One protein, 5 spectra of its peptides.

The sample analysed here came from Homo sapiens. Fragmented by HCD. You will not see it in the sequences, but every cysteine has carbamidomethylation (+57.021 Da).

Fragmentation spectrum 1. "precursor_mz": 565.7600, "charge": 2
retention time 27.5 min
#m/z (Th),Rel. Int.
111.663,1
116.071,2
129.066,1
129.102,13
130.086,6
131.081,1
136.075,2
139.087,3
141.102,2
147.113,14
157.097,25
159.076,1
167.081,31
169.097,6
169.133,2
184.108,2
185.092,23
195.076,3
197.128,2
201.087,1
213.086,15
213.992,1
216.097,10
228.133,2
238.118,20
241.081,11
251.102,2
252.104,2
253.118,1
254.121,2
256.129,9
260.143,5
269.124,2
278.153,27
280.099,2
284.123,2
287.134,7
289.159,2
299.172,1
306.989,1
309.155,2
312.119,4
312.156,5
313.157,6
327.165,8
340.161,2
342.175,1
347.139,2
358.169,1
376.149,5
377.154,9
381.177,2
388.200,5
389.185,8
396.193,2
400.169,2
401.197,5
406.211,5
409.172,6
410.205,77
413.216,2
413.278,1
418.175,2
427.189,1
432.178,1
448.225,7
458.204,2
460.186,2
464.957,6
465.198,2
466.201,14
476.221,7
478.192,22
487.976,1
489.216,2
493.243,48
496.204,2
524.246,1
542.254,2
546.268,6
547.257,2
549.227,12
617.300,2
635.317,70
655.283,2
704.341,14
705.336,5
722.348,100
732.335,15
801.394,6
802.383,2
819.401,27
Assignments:
| m/z | ion |
|---|---|
| 147.113 | y1 +K |
| 278.153 | y2 +M |
| 406.211 | y3 +Q |
| 493.243 | y4 +S |
| 635.317 | y6 +AA |
| 722.348 | y7 +S |
| 819.401 | y8 +P |
| 410.205 | y8^2+ |
| 241.081 | b2 +(-17.03)-QE |
| 312.119 | b3 +A |
| 409.172 | b4 +P |
| 496.204 | b5 +S |
| 129.102 | y1-H2O |
| 130.086 | y1-NH3 |
| 260.143 | y2-H2O |
| 388.200 | y3-H2O |
| 389.185 | y3-NH3 |
| 476.221 | y4-NH3 |
| 546.268 | y5-H2O |
| 547.257 | y5-NH3 |
| 309.155 | y6-H2O^2+ |
| 704.341 | y7-H2O |
| 801.394 | y8-H2O |
| 401.197 | y8-H2O^2+ |
| 478.192 | b5-H2O |
| 549.227 | b6-H2O |
| 213.086 | a2 |
| 284.123 | a3 |
| 381.177 | a4 |
| 131.081 | int. SA-CO |
| 141.102 | int. AP-CO |
| 157.097 | int. PS-CO |
| 159.076 | int. SA |
| 167.081 | int. PS-H2O |
| 169.097 | int. AP |
| 185.092 | int. PS |
| 201.087 | int. EA |
| 216.097 | int. SQ |
| 238.118 | int. APS-H2O |
| 256.129 | int. APS |
| 269.124 | int. ASQ-H2O |
| 287.134 | int. ASQ |
| 327.165 | int. APSA |
| 347.139 | int. SQM |
| 358.169 | int. AASQ |
| 418.175 | int. ASQM |
| 542.254 | int. PSAASQ |
Candidate sequences: {"(-17.03)-QEAPSAASQMK": "very strong"}

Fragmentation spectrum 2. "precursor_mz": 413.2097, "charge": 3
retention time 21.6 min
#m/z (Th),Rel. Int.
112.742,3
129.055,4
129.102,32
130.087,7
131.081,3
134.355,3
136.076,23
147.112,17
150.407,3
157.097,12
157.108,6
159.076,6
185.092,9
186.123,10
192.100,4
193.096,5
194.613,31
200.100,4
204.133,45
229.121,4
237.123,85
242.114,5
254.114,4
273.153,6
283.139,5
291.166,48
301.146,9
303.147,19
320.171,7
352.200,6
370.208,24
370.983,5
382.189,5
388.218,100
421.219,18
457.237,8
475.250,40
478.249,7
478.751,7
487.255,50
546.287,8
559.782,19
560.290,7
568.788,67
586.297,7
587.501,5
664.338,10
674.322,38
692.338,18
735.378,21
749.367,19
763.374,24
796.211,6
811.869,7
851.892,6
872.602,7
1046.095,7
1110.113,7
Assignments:
| m/z | ion |
|---|---|
| 147.112 | y1 +K |
| 204.133 | y2 +G |
| 291.166 | y3 +S |
| 388.218 | y4 +P |
| 194.613 | y4^2+ |
| 475.250 | y5 +S |
| 546.287 | y6 +A |
| 487.255 | y10^2+ |
| 568.788 | y11^2+ +Y |
| 421.219 | b3 +TYR |
| 692.338 | b6 +PSS |
| 763.374 | b7 +A |
| 382.189 | b7^2+ |
| 129.102 | y1-H2O |
| 130.087 | y1-NH3 |
| 186.123 | y2-H2O |
| 273.153 | y3-H2O |
| 370.208 | y4-H2O |
| 457.237 | y5-H2O |
| 229.121 | y5-H2O^2+ |
| 478.249 | y10-H2O^2+ |
| 559.782 | y11-H2O^2+ |
| 674.322 | b6-H2O |
| 237.123 | a2 |
| 664.338 | a6 |
| 735.378 | a7 |
| 131.081 | int. SA-CO |
| 157.097 | int. PS-CO |
| 159.076 | int. SA |
| 185.092 | int. PS |
| 242.114 | int. PSG |
| 320.171 | int. YR |
| 136.076 | immonium Y |
| 478.751 | y10-H2O^2+ M+1 |
Candidate sequences: {"TYRPSSASPSGK": "very strong"}

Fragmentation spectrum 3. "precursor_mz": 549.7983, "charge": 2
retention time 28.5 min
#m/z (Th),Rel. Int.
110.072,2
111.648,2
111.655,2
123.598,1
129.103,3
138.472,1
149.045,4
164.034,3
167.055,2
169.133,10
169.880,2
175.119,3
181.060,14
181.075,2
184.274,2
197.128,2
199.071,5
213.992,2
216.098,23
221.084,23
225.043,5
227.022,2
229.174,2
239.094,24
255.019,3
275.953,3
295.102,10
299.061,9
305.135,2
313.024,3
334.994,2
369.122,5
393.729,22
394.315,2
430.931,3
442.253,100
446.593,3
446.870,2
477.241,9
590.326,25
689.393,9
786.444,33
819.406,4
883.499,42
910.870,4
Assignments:
| m/z | ion |
|---|---|
| 175.119 | y1 +R |
| 477.241 | y4 +NTS |
| 590.326 | y5 +L |
| 689.393 | y6 +V |
| 786.444 | y7 +P |
| 393.729 | y7^2+ |
| 883.499 | y8 +P |
| 442.253 | y8^2+ |
| 216.098 | b2 +SQ |
| 199.071 | b2-NH3 |
| 169.133 | int. PV-CO |
| 197.128 | int. PV |
Candidate sequences: {"SQPPVLNTSR": "very strong"}

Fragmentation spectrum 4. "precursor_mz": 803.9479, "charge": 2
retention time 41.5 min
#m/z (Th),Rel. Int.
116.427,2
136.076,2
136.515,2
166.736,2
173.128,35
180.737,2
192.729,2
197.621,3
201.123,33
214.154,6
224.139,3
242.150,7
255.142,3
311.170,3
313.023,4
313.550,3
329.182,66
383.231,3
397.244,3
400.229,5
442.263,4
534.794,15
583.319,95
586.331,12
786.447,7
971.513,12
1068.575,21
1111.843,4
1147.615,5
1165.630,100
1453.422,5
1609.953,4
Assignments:
| m/z | ion |
|---|---|
| 400.229 | y4 |
| 586.331 | y6 +SV |
| 786.447 | y8 +SL |
| 971.513 | y10 +GQ |
| 1068.575 | y11 +P |
| 534.794 | y11^2+ |
| 1165.630 | y12 +P |
| 583.319 | y12^2+ |
| 201.123 | b2 +SI |
| 329.182 | b3 +Q |
| 442.263 | b4 +L |
| 255.142 | y2-NH3 |
| 1147.615 | y12-H2O |
| 311.170 | b3-H2O |
| 173.128 | a2 |
| 214.154 | int. IQ-CO |
| 242.150 | int. IQ |
Candidate sequences: {"SIQLPPGQSLSVGAPR": "very strong"}

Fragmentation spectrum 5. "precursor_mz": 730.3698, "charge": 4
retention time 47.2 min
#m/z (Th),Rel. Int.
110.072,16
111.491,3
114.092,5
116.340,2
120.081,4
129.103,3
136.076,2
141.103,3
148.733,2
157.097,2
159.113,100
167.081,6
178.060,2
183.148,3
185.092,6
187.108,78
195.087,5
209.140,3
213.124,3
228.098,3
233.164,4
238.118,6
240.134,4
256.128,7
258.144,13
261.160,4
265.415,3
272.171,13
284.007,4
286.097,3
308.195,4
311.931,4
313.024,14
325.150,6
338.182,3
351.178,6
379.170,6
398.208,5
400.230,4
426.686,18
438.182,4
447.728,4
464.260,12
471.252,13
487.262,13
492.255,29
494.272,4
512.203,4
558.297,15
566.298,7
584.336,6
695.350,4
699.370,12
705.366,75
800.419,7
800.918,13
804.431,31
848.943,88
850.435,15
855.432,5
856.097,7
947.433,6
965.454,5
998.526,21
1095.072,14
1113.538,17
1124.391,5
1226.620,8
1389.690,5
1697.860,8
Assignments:
| m/z | ion |
|---|---|
| 272.171 | y2 +PR |
| 400.230 | y3 +Q |
| 487.262 | y4 +S |
| 558.297 | y5 +A |
| 705.366 | y6 +F |
| 804.431 | y7 +V |
| 471.252 | y8^2+ +H |
| 998.526 | y9 +G |
| 1113.538 | y10 +D |
| 1226.620 | y11 +L |
| 1389.690 | y12 +Y |
| 695.350 | y12^2+ |
| 800.419 | y14^2+ +PL |
| 848.943 | y15^2+ +P |
| 566.298 | y15^3+ |
| 855.432 | y24^3+ |
| 187.108 | b2 +SV |
| 258.144 | b3 +A |
| 240.134 | b3-H2O |
| 159.113 | a2 |
| 157.097 | int. PS-CO |
| 167.081 | int. PS-H2O |
| 185.092 | int. PS |
| 195.087 | int. GH |
| 238.118 | int. APS-H2O |
| 256.128 | int. APS |
| 308.195 | int. LPP |
| 338.182 | int. SHL |
| 379.170 | int. PGSH |
| 492.255 | int. PGSHL |
| 699.370 | int. PPLYLD |
| 110.072 | immonium H |
| 120.081 | immonium F |
| 136.076 | immonium Y |
| 800.918 | y14^2+ M+1 |
Candidate sequences: {"SVAPSASMPGSHLPPLYLDGHVFASQPR": "very strong"}

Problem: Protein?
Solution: Protein PRRC2B (PRRC2B, Q5JSZ5).